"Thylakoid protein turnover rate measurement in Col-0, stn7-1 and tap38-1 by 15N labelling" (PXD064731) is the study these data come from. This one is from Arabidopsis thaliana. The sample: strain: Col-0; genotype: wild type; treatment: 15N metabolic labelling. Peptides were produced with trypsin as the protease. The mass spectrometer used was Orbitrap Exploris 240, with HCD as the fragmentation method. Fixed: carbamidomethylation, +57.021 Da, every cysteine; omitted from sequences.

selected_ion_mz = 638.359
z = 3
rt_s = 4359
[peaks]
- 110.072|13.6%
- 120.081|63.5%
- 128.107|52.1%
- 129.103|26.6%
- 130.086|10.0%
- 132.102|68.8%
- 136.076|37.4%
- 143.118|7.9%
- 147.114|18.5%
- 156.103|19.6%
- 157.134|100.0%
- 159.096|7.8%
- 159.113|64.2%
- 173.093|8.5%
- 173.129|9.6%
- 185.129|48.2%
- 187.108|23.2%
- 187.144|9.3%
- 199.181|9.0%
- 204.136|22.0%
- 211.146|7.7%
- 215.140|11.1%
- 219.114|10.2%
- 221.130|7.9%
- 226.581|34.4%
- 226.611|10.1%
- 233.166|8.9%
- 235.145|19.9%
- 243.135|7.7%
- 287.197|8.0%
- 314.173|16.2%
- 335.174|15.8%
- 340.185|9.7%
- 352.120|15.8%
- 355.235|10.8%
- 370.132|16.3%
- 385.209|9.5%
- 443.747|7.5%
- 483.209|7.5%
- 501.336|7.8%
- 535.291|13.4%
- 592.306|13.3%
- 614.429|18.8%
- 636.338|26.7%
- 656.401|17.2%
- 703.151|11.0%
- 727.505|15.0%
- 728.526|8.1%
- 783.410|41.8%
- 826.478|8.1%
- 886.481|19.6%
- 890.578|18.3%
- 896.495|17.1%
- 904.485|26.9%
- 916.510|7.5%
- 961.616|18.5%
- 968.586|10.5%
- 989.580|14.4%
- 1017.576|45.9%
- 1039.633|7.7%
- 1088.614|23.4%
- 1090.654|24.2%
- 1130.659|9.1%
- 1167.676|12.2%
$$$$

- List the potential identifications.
  YVTRPSLSLLFTSLMGK (confidence 99%)

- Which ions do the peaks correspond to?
  147.114: y_1; 204.136: y_2; 335.174: y_3; 535.291: y_5; 636.338: y_6; 783.410: y_7; 896.495: y_8; 904.485: b_8; 1017.576: b_9; 1130.659: b_10; 129.103: y_1-H2O; 130.086: y_1-NH3; 187.108: y_2-NH3; 886.481: b_8-H2O; 443.747: b_8-H2O 2+; 235.145: a_2; 989.580: a_9; 120.081: F immonium; 136.076: Y immonium
Probably co-isolated: AIEAYLIQILK, charge 2, m/z 637.89; its peaks: 185.129: b_2; 314.173: b_3; 385.209: b_4; 614.429: y_5; 727.505: y_6; 890.578: y_7; 961.616: y_8; 1090.654: y_9